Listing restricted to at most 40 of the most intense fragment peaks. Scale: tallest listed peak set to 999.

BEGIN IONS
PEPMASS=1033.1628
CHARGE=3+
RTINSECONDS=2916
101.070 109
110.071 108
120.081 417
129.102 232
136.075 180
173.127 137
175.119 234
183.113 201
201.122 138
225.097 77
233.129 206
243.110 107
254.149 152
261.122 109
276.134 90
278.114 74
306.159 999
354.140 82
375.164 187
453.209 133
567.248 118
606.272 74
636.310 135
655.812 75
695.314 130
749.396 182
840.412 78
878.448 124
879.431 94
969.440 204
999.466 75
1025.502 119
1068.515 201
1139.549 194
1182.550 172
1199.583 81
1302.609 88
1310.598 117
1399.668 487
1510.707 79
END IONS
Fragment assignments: 101.070 -> imm(Q), 110.071 -> imm(H), 120.081 -> imm(F), 136.075 -> imm(Y), 173.127 -> a2, 175.119 -> y1, 183.113 -> b2-H2O, 201.122 -> b2, 225.097 -> internal-SH, 233.129 -> internal-PY-CO, 243.110 -> internal-NQ, 254.149 -> b3-H2O, 261.122 -> internal-PY, 276.134 -> internal-FQ, 278.114 -> internal-YN, 306.159 -> y2, 354.140 -> internal-SHE, 375.164 -> internal-PYN, 453.209 -> internal-VSHE, 636.310 -> y5, 655.812 -> b12^2+, 749.396 -> y6, 840.412 -> b8, 878.448 -> y7, 969.440 -> b9, 1025.502 -> y8, 1068.515 -> b10, 1139.549 -> y9, 1182.550 -> b11, 1302.609 -> y10, 1310.598 -> b12, 1399.668 -> y11, 1510.707 -> y12-NH3
Possible peptides: {"VTAMNVSHEVNQLFQPYNFELSKDMR": "99%"}
Calculated mass: 3096.4797 Da
Precursor error: -4.2 ppm
Matched intensity: 88%
Backbone bonds with an ion: 15 of 25

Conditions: Recorded for this sample: run type: standard. The fragmentation method was HCD. These are synthetic peptides, not a digest.